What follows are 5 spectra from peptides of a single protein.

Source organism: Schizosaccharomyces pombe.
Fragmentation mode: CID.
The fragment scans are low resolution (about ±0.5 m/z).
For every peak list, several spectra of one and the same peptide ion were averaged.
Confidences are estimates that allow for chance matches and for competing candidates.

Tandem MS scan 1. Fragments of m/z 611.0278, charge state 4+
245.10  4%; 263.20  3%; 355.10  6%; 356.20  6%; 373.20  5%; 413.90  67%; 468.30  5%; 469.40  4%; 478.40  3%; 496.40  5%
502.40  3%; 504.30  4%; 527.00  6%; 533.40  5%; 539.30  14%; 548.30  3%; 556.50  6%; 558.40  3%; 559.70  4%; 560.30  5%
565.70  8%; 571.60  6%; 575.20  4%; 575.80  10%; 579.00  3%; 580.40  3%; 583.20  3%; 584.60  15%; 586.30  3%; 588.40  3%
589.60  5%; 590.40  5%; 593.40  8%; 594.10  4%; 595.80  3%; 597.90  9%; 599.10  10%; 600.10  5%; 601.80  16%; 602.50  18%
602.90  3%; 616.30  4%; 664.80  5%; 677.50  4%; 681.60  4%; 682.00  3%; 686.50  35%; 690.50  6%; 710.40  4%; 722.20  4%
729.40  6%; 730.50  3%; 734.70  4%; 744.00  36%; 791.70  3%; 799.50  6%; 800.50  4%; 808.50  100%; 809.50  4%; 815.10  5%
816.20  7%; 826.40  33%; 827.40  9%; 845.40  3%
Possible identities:
1) DEAAHHAISYEFDEPINEPEK (0.99)
Identified fragments: b14^2 (808.50), y7^2 (413.90), b13^2 (744.00), b12^2 (686.50), y7 (826.40), b10-H2O^2 or b14^3 (539.30), b15-H2O^3 (565.70), y6 (729.40), y3 (373.20), b2 (245.10), y5 (616.30), y4 (502.40), b8 (845.40), y6 13C (730.50)

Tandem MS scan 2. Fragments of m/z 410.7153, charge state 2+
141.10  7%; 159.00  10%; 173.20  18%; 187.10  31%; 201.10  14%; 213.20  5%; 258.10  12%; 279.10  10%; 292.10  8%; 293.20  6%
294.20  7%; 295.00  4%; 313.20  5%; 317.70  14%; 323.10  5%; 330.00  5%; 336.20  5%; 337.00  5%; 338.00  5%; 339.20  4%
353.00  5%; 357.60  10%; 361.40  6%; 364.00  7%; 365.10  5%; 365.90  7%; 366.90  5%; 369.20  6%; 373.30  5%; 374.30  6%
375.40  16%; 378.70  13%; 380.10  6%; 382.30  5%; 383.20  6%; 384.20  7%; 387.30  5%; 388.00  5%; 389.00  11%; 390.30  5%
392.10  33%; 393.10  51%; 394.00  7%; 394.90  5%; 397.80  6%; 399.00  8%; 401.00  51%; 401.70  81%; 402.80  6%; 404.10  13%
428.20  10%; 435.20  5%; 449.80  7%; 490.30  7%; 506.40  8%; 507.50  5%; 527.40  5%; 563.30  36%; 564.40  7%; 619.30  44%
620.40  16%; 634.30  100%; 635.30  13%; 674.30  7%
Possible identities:
1) GEAGLVM[Oxidation]K (0.99)
Identified fragments: y6 (634.30), parent-H2O^2 (401.70), y3 (393.10), y5 (563.30), b2 (187.10), y6^2 (317.70), y6 13C (635.30), b3 (258.10), a2 (159.00), b5 (428.20), b7 (674.30), y5 13C (564.40), y2 (294.20), y3 13C (394.00), b6 (527.40)

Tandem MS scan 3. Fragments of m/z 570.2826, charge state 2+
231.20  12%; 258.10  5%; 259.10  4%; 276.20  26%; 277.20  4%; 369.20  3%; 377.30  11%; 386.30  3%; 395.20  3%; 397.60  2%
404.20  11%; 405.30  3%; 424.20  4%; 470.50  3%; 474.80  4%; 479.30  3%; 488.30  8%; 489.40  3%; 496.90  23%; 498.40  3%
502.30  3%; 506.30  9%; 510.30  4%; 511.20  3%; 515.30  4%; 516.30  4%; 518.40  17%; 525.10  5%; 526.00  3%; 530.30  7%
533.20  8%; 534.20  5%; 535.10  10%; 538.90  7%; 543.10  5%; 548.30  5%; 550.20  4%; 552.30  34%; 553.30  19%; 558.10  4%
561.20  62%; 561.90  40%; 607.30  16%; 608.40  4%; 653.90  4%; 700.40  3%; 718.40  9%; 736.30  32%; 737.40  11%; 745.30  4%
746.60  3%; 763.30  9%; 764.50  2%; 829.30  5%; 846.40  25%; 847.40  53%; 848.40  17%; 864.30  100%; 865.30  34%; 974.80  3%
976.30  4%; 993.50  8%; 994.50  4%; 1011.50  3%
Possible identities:
1) FKQETETEK (0.99)
Identified fragments: y7 (864.30), parent-H2O^2 (561.20), b7-NH3 or y7-NH3 (847.40), y7 13C (865.30), y6 (736.30), b2 or y2 (276.20), b7-H2O or y7-H2O (846.40), y8^2 (496.90), y5 (607.30), b3 (404.20), y6 13C (737.40), y3 (377.30), y4 (506.30), b6 (763.30), y6-H2O (718.40), b8 (993.50), b4 (533.20), y5 13C (608.40), b8 13C (994.50), b4-H2O (515.30), b6-H2O (745.30), b3 13C (405.30), b3-H2O (386.30)

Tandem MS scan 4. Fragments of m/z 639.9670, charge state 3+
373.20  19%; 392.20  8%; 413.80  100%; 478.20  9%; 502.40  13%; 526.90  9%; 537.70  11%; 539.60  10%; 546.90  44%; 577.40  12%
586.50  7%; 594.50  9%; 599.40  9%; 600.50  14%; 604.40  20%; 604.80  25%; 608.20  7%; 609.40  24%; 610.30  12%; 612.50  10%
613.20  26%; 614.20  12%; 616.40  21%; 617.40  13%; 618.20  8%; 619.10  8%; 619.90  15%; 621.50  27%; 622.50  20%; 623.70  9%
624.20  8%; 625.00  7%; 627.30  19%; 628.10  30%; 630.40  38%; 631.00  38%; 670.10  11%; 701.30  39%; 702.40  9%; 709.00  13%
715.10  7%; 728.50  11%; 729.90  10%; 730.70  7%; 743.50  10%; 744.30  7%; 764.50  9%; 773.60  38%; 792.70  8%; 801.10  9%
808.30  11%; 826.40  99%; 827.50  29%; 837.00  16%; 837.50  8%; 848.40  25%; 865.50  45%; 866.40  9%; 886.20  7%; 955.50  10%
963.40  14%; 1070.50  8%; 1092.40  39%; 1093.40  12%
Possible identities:
1) HAISYEFDEPINEPEK (0.99)
Identified fragments: y7^2 (413.80), y7 (826.40), b9^2 (546.90), b6 (701.30), b9 (1092.40), b13^2 (773.60), y7 13C (827.50), b7 (848.40), y10^2 (609.40), y5 (616.40), y3 (373.20), b8 (963.40), b12^2 (709.00), b9 13C (1093.40), b9-H2O^2 (537.70), y8 (955.50), b13-H2O^2 (764.50), y8^2 (478.20), b6 13C (702.40), b4-NH3 (392.20), y9 (1070.50), b15^2 (886.20)

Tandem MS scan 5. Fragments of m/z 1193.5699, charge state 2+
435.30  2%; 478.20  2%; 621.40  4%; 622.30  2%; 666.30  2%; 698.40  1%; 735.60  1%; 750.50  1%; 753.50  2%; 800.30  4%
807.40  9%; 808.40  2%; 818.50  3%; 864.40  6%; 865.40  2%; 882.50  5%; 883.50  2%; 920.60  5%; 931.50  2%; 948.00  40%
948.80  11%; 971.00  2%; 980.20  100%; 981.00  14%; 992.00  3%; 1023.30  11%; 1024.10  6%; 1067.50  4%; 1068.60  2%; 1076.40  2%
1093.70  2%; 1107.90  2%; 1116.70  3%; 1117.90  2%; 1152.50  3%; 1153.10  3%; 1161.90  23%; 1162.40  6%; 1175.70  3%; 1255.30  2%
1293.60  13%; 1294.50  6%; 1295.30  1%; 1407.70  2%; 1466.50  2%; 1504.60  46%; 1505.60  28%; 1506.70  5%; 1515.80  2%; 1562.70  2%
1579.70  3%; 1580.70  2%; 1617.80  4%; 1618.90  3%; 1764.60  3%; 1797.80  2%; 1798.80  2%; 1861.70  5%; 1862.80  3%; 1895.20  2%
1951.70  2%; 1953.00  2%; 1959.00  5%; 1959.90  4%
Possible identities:
1) GPWSPPM[Oxidation]IPNPEFIGEWYPR (0.99)
Identified fragments: y16^2 (980.20), y12 (1504.60), y12 13C (1505.60), y10 (1293.60), y17^2 (1023.30), y6 (807.40), y10 13C (1294.50), b8-H2O (864.40), y16 (1959.00), b8 (882.50), y15 (1861.70), y7 (920.60), y4 (621.40), y8 (1067.50), y16 13C (1959.90), y13 (1617.80), b14 (1579.70), y18^2 (1116.70), y15 13C (1862.80), y8 13C (1068.60), b8 13C (883.50), b10 (1093.70), y11 (1407.70), b14 13C (1580.70), y16-H2O^2 (971.00), b13 (1466.50), b8-H2O 13C (865.40), b10-NH3 (1076.40), y6 13C (808.40), y3 (435.30)

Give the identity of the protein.
Calnexin homolog (cal1, P36581).

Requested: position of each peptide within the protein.
GEAGLVMK (88-95), DEAAHHAISYEFDEPINEPEK (96-116), HAISYEFDEPINEPEK (101-116), GPWSPPMIPNPEFIGEWYPR (347-366), FKQETETEK (534-542).

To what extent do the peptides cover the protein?
10% of the protein: 58 of 560 residues.